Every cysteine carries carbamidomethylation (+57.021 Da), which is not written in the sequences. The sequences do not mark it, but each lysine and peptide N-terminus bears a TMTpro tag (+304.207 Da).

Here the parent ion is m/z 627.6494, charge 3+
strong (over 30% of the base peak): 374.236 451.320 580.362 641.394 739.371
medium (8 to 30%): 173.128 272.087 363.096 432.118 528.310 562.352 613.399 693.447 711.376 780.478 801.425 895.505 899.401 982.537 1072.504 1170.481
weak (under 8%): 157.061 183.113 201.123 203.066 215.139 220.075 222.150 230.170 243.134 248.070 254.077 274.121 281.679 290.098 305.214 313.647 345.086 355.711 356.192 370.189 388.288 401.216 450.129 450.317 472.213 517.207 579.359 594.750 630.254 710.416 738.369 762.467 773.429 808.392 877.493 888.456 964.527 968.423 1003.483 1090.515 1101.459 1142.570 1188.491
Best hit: S(+79.97)PGLCSDSLEK - 99%
Formula: C64[13C]14H132N15[15N]4O29PS; Error: +0.8 ppm; Share of listed intensity explained: 80%; Cleavages seen: 8 of 10; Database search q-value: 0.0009; Organism: Homo sapiens; Measured neutral mass: 1879.926 Da; Order not shown by the fragments: P2-L4
Peaks accounted for:
int. SL-CO	173.128
int. SL-H2O	183.113
int. SL	201.123
int. SD	203.066
int. LE-CO	215.139
int. CS-CO	220.075
int. LE	243.134
int. CS	248.070
int. SDS-H2O	272.087
int. LC	274.121
y2-H2O++	281.679
int. SDS	290.098
cleaved tag	305.214
int. CSD-H2O	345.086
int. CSD	363.096
int. CSDS	450.129
y1+	451.320
b1+	472.213
b3-H3PO4+	528.310
y2-H2O+	562.352
y2+	580.362
int. PGLCSD	630.254
b4-H3PO4+	641.394
y3+	693.447
a4+	711.376
b4+	739.371
y4-H2O+	762.467
y4+	780.478
b5-H3PO4+	801.425
y5-H2O+	877.493
b6-H3PO4+	888.456
y5+	895.505
b5+	899.401
y6-H2O+	964.527
b6-H2O+	968.423
y6+	982.537
b7-H3PO4+	1003.483
b8-H3PO4+	1090.515
b7+	1101.459
y7+	1142.570
b8-H2O+	1170.481
b8+	1188.491

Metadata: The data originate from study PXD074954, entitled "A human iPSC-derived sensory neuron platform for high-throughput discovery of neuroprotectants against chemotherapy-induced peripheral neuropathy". The sample was prepared from Homo sapiens. Conditions of this sample: run type: fraction series; extract: Fe-NTA phosphopeptide enrichment; fraction: 16. Cleavage enzyme: trypsin. Data were collected with HCD fragmentation on Orbitrap Ascend.